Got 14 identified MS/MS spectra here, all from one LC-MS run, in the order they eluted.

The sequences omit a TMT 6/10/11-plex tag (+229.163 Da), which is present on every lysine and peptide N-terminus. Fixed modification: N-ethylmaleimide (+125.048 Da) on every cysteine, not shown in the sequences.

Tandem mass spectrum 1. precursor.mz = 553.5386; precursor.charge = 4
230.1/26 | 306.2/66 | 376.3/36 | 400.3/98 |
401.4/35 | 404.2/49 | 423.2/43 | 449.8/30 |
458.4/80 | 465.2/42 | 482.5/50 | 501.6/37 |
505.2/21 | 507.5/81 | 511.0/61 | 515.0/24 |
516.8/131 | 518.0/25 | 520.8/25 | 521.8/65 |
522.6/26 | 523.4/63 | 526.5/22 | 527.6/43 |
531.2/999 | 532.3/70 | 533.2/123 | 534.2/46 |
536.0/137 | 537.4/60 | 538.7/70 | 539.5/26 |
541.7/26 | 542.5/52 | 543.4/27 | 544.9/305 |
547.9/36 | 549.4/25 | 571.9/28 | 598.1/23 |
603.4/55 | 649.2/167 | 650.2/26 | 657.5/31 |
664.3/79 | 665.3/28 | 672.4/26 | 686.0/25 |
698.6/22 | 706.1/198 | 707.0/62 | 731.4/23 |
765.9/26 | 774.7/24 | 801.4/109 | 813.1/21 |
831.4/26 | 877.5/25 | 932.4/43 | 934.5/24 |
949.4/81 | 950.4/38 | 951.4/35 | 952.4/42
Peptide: KPDEAAPENHMEGTAR [almost certain, 99%]
Explained peaks: 400.3 (b3 2+), 404.2 (y4), 516.8 (b10 3+), 533.2 (y5), 534.2 (y5 isotope), 536.0 (b6 2+), 649.2 (b8 2+), 664.3 (y6), 665.3 (y6 isotope), 706.1 (b9 2+), 801.4 (y7)

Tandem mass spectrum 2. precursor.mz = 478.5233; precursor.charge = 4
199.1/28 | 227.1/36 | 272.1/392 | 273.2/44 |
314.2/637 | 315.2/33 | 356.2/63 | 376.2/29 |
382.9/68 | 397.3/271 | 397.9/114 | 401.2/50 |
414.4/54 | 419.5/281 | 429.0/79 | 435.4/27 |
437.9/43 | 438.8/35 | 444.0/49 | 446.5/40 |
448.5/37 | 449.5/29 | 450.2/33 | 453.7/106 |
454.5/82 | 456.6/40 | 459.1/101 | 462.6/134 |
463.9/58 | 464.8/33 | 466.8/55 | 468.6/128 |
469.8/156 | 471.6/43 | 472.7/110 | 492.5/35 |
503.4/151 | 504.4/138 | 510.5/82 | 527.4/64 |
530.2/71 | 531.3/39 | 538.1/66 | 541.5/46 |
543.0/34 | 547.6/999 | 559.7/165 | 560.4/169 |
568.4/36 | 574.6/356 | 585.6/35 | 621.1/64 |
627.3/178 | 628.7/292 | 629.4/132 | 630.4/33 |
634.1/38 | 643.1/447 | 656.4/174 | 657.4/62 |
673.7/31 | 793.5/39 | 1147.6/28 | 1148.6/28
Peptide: LALEHILQHPEEPR [almost certain, 99%]
Explained peaks: 272.1 (y2), 314.2 (y5 2+), 397.3 (b5 2+), 401.2 (y3), 414.4 (b2), 419.5 (y10 3+), 453.7 (b6 2+), 462.6 (y11 3+), 503.4 (y8 2+), 510.5 (b7 2+), 527.4 (b3), 530.2 (y4), 547.6 (b12 3+), 559.7 (y9 2+), 574.6 (b8 2+), 627.3 (y5), 628.7 (y10 2+), 643.1 (b9 2+), 656.4 (b4), 657.4 (b4 isotope), 793.5 (b5), 1147.6 (b8)

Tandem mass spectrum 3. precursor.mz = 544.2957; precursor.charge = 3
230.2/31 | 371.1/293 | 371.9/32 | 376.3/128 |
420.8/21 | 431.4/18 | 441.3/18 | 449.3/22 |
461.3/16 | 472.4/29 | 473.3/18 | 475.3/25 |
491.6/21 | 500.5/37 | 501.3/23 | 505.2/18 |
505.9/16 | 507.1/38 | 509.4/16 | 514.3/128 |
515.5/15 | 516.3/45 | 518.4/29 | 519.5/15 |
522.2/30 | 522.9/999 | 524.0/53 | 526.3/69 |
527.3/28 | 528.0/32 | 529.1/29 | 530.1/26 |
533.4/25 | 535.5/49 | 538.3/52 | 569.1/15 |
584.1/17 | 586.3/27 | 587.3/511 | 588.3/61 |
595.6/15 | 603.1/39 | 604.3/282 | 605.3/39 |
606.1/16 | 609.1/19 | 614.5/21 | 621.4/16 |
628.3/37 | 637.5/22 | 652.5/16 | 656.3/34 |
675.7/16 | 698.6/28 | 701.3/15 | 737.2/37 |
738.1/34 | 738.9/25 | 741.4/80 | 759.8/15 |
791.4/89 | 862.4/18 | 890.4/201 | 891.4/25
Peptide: IEDFGVHCK [almost certain, 99%]
Explained peaks: 371.1 (y3 2+), 376.3 (y1), 420.8 (y4 2+), 449.3 (y5 2+), 472.4 (b2), 514.3 (b7 2+), 522.9 (y6 2+), 586.3 (y2-H2O), 587.3 (b3), 588.3 (b3 isotope), 604.3 (y2), 605.3 (y2 isotope), 628.3 (b8 2+), 741.4 (y3), 791.4 (b5), 890.4 (b6), 891.4 (b6 isotope)

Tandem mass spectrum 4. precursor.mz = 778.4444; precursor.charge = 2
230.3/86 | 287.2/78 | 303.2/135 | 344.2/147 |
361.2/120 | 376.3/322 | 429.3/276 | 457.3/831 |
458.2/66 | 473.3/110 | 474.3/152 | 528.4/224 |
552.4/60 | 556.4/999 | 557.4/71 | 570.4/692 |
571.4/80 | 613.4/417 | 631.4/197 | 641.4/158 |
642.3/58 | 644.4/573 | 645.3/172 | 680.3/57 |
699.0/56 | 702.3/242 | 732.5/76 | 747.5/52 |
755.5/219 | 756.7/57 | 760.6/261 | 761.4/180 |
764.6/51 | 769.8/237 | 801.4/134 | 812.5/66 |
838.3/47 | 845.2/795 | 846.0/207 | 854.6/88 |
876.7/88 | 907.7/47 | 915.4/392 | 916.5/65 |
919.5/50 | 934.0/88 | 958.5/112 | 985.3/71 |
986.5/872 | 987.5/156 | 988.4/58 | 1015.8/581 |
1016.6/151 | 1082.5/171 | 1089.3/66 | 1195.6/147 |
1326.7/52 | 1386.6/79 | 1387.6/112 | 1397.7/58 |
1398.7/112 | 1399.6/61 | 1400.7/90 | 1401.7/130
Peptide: MLCVNAPPK [almost certain, 99%]
Explained peaks: 361.2 (b1), 376.3 (y1), 473.3 (y2), 474.3 (b2), 552.4 (y3-H2O), 570.4 (y3), 571.4 (y3 isotope), 641.4 (y4), 642.3 (y4 isotope), 702.3 (b3), 755.5 (y5), 801.4 (b4), 854.6 (y6), 915.4 (b5), 916.5 (b5 isotope), 958.5 (a6), 986.5 (b6), 987.5 (b6 isotope), 1082.5 (y7), 1195.6 (y8)

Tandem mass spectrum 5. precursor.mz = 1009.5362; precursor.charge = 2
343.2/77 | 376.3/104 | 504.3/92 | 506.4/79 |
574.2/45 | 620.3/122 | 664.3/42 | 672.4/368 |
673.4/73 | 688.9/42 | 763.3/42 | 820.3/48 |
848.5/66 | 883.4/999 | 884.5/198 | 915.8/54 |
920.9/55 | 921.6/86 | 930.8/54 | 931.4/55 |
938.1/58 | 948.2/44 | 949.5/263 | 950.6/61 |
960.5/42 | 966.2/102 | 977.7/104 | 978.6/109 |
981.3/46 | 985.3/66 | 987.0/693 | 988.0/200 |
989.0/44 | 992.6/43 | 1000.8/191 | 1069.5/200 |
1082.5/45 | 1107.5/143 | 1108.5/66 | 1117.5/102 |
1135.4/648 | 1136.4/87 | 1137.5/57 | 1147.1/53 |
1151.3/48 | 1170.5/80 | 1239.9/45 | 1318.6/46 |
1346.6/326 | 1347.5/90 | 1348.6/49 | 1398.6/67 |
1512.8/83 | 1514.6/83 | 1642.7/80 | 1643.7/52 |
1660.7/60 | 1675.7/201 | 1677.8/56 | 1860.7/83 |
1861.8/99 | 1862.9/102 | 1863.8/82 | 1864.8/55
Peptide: IYNCTWPNPAQK [almost certain, 99%]
Explained peaks: 343.2 (b1), 376.3 (y1), 504.3 (y2), 506.4 (b2), 620.3 (b3), 672.4 (y4), 673.4 (y4 isotope), 820.3 (a4), 848.5 (b4), 883.4 (y6), 884.5 (y6 isotope), 921.6 (a5), 931.4 (b5-H2O), 949.5 (b5), 950.6 (b5 isotope), 1000.8 (precursor-H2O 2+), 1069.5 (y7), 1107.5 (a6), 1117.5 (b6-H2O), 1135.4 (b6), 1136.4 (b6 isotope), 1170.5 (y8), 1318.6 (a8), 1346.6 (b8), 1347.5 (b8 isotope), 1398.6 (y9), 1512.8 (y10), 1514.6 (b10), 1642.7 (b11), 1643.7 (b11 isotope), 1675.7 (y11)

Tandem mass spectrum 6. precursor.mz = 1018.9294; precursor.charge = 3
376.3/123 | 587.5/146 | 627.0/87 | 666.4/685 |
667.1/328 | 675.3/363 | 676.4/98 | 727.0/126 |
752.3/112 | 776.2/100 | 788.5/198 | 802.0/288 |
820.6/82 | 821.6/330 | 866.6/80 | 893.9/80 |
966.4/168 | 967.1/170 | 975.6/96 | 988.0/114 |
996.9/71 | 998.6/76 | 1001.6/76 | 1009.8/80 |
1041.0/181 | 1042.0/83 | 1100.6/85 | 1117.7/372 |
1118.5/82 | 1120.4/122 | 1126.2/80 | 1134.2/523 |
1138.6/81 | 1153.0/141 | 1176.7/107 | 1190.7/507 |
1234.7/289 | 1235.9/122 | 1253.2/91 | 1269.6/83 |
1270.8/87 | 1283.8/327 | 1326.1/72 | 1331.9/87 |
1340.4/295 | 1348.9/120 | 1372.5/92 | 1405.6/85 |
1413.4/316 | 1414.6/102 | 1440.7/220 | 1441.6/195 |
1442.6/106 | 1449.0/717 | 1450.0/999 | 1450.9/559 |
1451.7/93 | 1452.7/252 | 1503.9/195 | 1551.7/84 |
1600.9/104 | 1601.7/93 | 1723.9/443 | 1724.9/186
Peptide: KYAPGYNAEVGDKWIWLK [almost certain, 99%]
Explained peaks: 376.3 (y1), 587.5 (b1), 627.0 (b7 2+), 666.4 (y6 2+), 675.3 (y3), 676.4 (y3 isotope), 727.0 (b9 2+), 752.3 (y8 2+), 788.5 (y4), 802.0 (y9 2+), 821.6 (b3), 866.6 (y10 2+), 975.6 (b5), 1041.0 (b13 2+ or y13 2+), 1117.7 (y15 2+), 1134.2 (b14 2+), 1138.6 (b6), 1153.0 (y16 2+), 1190.7 (b15 2+), 1234.7 (y17 2+ or b7-H2O), 1283.8 (b16 2+), 1331.9 (y6), 1340.4 (b17 2+), 1452.7 (b9), 1503.9 (y8), 1551.7 (b10), 1723.9 (b12), 1724.9 (b12 isotope)

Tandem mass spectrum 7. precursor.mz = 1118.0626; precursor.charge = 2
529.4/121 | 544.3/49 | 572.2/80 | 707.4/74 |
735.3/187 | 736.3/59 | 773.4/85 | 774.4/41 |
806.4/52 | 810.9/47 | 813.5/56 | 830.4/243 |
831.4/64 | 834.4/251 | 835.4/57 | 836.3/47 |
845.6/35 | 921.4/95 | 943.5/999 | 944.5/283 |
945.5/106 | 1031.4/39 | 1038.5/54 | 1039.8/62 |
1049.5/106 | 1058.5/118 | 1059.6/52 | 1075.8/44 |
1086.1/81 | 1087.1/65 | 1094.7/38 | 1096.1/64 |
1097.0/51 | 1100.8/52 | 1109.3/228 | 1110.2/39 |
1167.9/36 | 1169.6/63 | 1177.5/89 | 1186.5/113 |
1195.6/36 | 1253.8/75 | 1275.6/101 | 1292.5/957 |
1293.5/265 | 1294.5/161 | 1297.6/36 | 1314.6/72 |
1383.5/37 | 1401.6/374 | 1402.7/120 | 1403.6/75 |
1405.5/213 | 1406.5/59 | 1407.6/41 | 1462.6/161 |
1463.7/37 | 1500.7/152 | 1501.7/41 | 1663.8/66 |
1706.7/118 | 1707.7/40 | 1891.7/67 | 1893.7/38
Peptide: NCYVSQQDLGPFPSGIR [almost certain, 99%]
Explained peaks: 529.4 (y5), 544.3 (a2), 572.2 (b2), 707.4 (a3), 735.3 (b3), 736.3 (b3 isotope), 773.4 (y7), 774.4 (y7 isotope), 806.4 (a4), 830.4 (y8), 831.4 (y8 isotope), 834.4 (b4), 835.4 (b4 isotope), 921.4 (b5), 943.5 (y9), 944.5 (y9 isotope), 1031.4 (b6-H2O), 1049.5 (b6), 1058.5 (y10), 1059.6 (y10 isotope), 1109.3 (precursor-H2O 2+), 1169.6 (y11-NH3), 1177.5 (b7), 1186.5 (y11), 1275.6 (b8-NH3), 1292.5 (b8), 1293.5 (b8 isotope), 1297.6 (y12-NH3), 1314.6 (y12), 1401.6 (y13), 1402.7 (y13 isotope), 1405.5 (b9), 1406.5 (b9 isotope), 1462.6 (b10), 1463.7 (b10 isotope), 1500.7 (y14), 1501.7 (y14 isotope), 1663.8 (y15), 1706.7 (b12), 1707.7 (b12 isotope)

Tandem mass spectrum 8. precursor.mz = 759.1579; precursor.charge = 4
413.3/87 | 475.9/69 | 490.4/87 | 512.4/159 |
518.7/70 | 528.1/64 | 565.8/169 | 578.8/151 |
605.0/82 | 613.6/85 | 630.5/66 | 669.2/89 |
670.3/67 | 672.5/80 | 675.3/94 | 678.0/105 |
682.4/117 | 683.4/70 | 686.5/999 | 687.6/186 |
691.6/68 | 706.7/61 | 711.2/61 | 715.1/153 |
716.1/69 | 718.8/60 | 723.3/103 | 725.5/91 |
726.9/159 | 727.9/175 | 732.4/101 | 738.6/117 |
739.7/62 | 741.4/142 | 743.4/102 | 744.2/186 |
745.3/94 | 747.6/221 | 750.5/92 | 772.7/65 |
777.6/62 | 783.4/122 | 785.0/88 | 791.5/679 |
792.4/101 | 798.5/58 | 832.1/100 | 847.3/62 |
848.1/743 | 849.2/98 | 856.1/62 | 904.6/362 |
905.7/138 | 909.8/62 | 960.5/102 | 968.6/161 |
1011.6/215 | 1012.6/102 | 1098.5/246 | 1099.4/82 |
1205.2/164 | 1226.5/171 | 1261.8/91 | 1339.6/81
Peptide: RLEGIENDSQPILLQSCTGLVTHR [almost certain, 99%]
Explained peaks: 413.3 (y3), 512.4 (y4), 578.8 (b8 2+), 682.4 (y6), 686.5 (b10 2+), 726.9 (y12 2+), 783.4 (y7 or y13 2+), 791.5 (b12 2+), 798.5 (b5), 832.1 (y14 2+), 848.1 (b13 2+), 904.6 (b14 2+), 968.6 (b15 2+), 1011.6 (y8), 1012.6 (y8 isotope), 1098.5 (y9), 1099.4 (y9 isotope), 1205.2 (b19 2+), 1226.5 (y10), 1261.8 (b20 2+), 1339.6 (y11)

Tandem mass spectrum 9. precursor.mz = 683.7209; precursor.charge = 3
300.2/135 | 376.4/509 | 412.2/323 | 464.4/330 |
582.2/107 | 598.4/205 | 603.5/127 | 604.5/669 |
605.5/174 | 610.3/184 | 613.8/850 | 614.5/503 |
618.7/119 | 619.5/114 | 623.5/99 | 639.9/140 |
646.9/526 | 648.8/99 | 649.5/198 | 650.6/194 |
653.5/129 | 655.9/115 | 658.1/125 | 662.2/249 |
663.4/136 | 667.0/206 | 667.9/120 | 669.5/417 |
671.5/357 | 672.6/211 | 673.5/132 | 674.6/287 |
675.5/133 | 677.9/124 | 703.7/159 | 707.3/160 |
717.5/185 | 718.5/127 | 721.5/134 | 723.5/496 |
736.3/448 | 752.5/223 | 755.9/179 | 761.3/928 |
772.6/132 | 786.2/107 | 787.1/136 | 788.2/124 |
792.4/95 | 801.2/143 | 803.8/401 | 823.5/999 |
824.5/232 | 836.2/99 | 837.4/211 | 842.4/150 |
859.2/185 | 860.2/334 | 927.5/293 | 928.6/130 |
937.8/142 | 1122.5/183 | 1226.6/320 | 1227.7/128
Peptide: TPPGVAAPSDPLLCK [almost certain, 99%]
Explained peaks: 376.4 (y1), 412.2 (b7 2+), 464.4 (y5 2+), 582.2 (b4), 604.5 (y2), 605.5 (y2 isotope), 610.3 (b11 2+), 613.8 (y8 2+), 649.5 (y9 2+), 658.1 (b12-H2O 2+), 667.0 (b12 2+), 677.9 (precursor-H2O 3+), 717.5 (y3), 723.5 (b13 2+), 752.5 (b6), 823.5 (b7), 824.5 (b7 isotope), 837.4 (b14 2+), 860.2 (y14 2+), 927.5 (y5), 928.6 (y5 isotope), 1122.5 (b10), 1226.6 (y8), 1227.7 (y8 isotope)

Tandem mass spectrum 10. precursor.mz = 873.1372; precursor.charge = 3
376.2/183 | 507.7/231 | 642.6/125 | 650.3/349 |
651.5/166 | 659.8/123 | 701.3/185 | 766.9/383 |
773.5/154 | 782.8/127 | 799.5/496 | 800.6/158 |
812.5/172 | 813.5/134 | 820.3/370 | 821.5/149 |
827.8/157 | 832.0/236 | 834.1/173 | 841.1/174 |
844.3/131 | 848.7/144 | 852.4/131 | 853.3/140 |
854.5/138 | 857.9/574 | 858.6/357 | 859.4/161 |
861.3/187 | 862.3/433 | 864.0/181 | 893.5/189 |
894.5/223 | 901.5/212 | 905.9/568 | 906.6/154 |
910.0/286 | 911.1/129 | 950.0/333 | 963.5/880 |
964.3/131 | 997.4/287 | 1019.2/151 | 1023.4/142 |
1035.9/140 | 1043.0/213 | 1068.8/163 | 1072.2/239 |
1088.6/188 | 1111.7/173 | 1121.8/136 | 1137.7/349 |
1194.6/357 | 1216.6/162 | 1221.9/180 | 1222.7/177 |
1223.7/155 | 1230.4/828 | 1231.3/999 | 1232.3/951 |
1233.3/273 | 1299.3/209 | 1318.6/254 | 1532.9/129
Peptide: NCFLCATVTTERPVQVK [almost certain, 99%]
Explained peaks: 376.2 (y1), 766.9 (b10 2+), 799.5 (y5), 800.6 (y5 isotope), 832.0 (b11 2+ or b4), 893.5 (y13 2+), 910.0 (b12 2+), 950.0 (y14 2+), 1023.4 (y15 2+), 1072.2 (b15 2+), 1121.8 (b16 2+), 1137.7 (y16 2+)

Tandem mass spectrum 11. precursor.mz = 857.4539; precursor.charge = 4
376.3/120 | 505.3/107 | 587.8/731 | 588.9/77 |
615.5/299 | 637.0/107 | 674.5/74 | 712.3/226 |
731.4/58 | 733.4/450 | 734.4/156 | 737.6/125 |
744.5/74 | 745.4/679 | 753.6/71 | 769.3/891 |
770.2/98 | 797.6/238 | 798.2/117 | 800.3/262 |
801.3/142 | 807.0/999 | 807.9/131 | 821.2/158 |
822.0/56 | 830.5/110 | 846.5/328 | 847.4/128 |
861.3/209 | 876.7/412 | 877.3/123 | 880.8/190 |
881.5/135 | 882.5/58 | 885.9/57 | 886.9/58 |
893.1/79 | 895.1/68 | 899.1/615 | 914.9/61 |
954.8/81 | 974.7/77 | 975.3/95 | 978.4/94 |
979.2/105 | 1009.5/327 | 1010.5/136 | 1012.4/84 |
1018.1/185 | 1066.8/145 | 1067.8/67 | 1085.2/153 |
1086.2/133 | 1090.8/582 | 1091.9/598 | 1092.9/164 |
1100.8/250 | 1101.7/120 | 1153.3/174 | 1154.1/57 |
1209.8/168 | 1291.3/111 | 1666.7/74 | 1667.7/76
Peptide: YYEDMKKDFPEGNIYLCEK [almost certain, 99%]
Explained peaks: 376.3 (y1), 505.3 (y2), 637.0 (b9 3+), 712.3 (y9 2+ or b11 3+), 731.4 (b12 3+), 733.4 (y3), 734.4 (y3 isotope), 769.3 (b13 3+), 800.3 (b4), 801.3 (b4 isotope), 807.0 (b14 3+), 846.5 (y4), 847.4 (y4 isotope), 861.3 (b15 3+), 876.7 (y15 3+), 899.1 (b16 3+), 914.9 (y16 3+), 954.8 (b9 2+), 1009.5 (y5), 1010.5 (y5 isotope), 1018.1 (b18 3+), 1153.3 (b13 2+), 1209.8 (b14 2+), 1291.3 (b15 2+), 1666.7 (y11), 1667.7 (y11 isotope)

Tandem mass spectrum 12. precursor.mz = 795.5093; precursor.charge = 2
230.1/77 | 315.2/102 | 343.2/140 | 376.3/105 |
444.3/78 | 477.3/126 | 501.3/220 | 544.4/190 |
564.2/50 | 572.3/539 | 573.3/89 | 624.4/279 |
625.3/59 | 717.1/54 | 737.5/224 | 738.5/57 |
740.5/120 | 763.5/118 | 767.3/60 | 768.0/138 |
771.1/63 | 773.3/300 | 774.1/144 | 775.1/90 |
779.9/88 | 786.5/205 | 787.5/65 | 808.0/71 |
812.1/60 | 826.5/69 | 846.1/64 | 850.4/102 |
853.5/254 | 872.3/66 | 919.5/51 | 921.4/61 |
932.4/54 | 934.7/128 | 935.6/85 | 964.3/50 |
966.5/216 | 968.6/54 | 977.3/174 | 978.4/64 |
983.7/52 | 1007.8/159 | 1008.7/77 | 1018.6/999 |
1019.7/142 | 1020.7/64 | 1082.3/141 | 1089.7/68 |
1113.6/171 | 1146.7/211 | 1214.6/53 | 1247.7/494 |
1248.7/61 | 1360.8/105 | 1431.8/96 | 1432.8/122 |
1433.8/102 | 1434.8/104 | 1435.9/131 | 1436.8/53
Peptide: ITGAPAIIFTK [almost certain, 99%]
Explained peaks: 315.2 (a1), 343.2 (b1), 376.3 (y1), 444.3 (b2), 477.3 (y2), 501.3 (b3), 544.4 (a4), 572.3 (b4), 573.3 (b4 isotope), 624.4 (y3), 625.3 (y3 isotope), 737.5 (y4), 738.5 (y4 isotope), 740.5 (b6), 786.5 (precursor-H2O 2+), 850.4 (y5), 853.5 (b7), 921.4 (y6), 966.5 (b8), 1018.6 (y7), 1019.7 (y7 isotope), 1089.7 (y8), 1113.6 (b9), 1146.7 (y9), 1214.6 (b10), 1247.7 (y10), 1248.7 (y10 isotope)

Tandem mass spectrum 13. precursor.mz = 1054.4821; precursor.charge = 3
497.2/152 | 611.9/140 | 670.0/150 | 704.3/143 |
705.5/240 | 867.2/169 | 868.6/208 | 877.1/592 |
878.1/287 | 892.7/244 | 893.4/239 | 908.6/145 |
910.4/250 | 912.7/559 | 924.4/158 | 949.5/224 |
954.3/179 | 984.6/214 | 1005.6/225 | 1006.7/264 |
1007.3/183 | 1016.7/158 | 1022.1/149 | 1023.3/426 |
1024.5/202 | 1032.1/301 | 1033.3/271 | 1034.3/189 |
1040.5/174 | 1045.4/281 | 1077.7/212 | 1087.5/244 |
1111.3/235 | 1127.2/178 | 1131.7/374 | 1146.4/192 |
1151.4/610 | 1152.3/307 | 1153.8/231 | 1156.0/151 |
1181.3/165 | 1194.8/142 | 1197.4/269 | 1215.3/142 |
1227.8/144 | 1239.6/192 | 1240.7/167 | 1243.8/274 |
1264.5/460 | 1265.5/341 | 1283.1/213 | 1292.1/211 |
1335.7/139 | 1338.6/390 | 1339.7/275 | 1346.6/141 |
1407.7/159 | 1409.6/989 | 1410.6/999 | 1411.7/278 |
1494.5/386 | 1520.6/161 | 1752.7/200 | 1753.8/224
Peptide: YFNAGQTCVAPDYILCSQEM(+15.99)QER [highly likely, 90%]
Explained peaks: 877.1 (y13 2+), 893.4 (b6-NH3 or b13 2+), 910.4 (b6), 912.7 (y14 2+), 949.5 (b14 2+), 1151.4 (y8), 1152.3 (y8 isotope), 1227.8 (b18 2+), 1239.6 (b8), 1240.7 (b8 isotope), 1264.5 (y9), 1265.5 (y9 isotope), 1283.1 (b19-H2O 2+), 1292.1 (b19 2+), 1338.6 (b9), 1339.7 (b9 isotope), 1409.6 (b10), 1410.6 (b10 isotope), 1494.5 (b22 2+), 1752.7 (y13), 1753.8 (y13 isotope)

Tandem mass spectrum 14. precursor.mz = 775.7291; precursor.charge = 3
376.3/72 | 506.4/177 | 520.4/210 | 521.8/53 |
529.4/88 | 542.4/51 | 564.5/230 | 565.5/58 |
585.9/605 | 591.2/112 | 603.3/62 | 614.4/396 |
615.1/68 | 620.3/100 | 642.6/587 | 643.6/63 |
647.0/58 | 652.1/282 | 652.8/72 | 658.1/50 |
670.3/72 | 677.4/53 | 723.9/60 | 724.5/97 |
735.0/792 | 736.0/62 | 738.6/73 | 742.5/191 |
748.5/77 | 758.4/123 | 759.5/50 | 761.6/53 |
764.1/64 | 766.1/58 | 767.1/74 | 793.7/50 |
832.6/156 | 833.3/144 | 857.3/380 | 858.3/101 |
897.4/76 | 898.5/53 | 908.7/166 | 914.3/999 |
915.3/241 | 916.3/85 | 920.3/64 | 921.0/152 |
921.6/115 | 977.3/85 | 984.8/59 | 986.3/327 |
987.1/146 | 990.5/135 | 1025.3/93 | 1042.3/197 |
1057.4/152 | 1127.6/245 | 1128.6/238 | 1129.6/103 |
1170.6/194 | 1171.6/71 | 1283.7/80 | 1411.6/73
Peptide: AIQTVSCLLQGPCDAGNR [almost certain, 99%]
Explained peaks: 521.8 (y9 2+), 529.4 (b7 2+), 542.4 (b3), 585.9 (b8 2+), 642.6 (b9 2+), 735.0 (b11 2+), 742.5 (b5), 833.3 (y14-NH3 2+ or y14-H2O 2+), 857.3 (y7), 858.3 (y7 isotope), 914.3 (y8), 915.3 (y8 isotope), 990.5 (b15 2+), 1025.3 (y9-NH3), 1042.3 (y9), 1057.4 (b7), 1170.6 (b8), 1171.6 (b8 isotope), 1283.7 (b9), 1411.6 (b10)

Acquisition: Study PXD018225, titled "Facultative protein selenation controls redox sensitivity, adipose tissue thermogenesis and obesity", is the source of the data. The sample material stems from Mus musculus. For digestion, trypsin was used. Instrument: LTQ Orbitrap Velos; fragmentation: CID. Expect fragment mass errors of up to 0.5 m/z.